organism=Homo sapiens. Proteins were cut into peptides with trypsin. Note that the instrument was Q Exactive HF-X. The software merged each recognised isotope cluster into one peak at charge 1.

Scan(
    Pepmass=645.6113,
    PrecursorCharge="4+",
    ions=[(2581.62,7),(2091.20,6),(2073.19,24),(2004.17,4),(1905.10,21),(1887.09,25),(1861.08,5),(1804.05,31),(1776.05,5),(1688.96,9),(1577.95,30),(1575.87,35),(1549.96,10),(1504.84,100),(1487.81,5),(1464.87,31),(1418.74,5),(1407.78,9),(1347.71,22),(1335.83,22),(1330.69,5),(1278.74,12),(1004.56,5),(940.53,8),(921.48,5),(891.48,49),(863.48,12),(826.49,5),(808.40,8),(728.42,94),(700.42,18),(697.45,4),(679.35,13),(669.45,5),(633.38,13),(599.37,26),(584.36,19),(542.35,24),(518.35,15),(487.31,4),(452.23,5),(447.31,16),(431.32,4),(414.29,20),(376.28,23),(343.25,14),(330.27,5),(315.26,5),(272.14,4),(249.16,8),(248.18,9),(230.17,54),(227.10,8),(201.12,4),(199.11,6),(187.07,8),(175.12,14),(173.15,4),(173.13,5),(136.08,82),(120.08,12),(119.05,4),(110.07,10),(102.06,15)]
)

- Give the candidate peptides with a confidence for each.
  (+229.16)-LAQGEYIAPEK(+229.16)IENIYNR
How sure: firm

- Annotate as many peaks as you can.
  102.06  immonium E
136.08  immonium Y
175.12  y1
187.07  internal GE
199.11  internal PE-CO
227.10  internal PE
230.17  tag ion
272.14  y2-NH3
315.26  a1
343.25  b1
414.29  b2
452.23  y3
487.31  internal EK(+229.16)
542.35  b3
584.36  internal PEK(+229.16)
599.37  b4
679.35  y5
697.45  internal PEK(+229.16)I
700.42  a5
728.42  b5
808.40  y6
826.49  internal PEK(+229.16)IE
863.48  a6
891.48  b6
921.48  y7
940.53  internal PEK(+229.16)IEN
1004.56  b7
1278.74  y8
1407.78  y9
1487.81  y10-NH3
1504.84  y10
1575.87  y11
1688.96  y12

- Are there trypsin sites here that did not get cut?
  1 missed: after K11.

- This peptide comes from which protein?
  Long-chain-fatty-acid--CoA ligase 5 (ACSL5, Q9ULC5), residues 547 to 564.

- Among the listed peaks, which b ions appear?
  b1, b2, b3, b4, b5, b6 and b7.